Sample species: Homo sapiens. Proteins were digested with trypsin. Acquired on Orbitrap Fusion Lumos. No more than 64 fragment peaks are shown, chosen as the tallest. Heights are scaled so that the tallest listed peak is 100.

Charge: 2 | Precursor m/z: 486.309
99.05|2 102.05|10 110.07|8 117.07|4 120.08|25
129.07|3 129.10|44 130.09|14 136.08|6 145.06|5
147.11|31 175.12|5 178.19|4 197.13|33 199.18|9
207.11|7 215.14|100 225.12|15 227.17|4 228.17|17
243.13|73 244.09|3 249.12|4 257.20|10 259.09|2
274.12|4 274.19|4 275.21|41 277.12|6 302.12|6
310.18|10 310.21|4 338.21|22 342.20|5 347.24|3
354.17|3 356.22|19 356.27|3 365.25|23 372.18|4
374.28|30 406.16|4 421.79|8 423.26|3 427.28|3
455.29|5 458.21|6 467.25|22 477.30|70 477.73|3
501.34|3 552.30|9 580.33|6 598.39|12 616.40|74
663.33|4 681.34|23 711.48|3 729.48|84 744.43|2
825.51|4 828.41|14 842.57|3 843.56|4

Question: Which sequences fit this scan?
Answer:
* ELLEIVKK [confident]

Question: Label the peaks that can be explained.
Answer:
* 147.11 = y_1 +K
* 275.21 = y_2 +K
* 374.28 = y_3 +V
* 616.40 = y_5 +EI
* 729.48 = y_6 +L
* 365.25 = y_6++
* 842.57 = y_7 +L
* 421.79 = y_7++
* 243.13 = b_2 +EL
* 356.22 = b_3 +L
* 825.51 = b_7
* 129.10 = y_1-H2O
* 130.09 = y_1-NH3
* 257.20 = y_2-H2O
* 356.27 = y_3-H2O
* 598.39 = y_5-H2O
* 711.48 = y_6-H2O
* 225.12 = b_2-H2O
* 338.21 = b_3-H2O
* 467.25 = b_4-H2O
* 580.33 = b_5-H2O
* 102.05 = a_1
* 215.14 = a_2
* 477.30 = precursor-H2O++
* 199.18 = int. LL-CO
* 227.17 = int. LL
* 228.17 = int. VK
* 342.20 = int. EIV
* 455.29 = int. LEIV

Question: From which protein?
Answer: S-adenosylmethionine synthase isoform type-2 (MAT2A, P31153), residues 344 to 351.

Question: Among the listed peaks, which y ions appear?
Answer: y1, y2, y3, y5, y6 and y7.

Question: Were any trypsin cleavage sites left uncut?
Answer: The number of missed sites is 1: after K7.

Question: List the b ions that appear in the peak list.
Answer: b2, b3 and b7.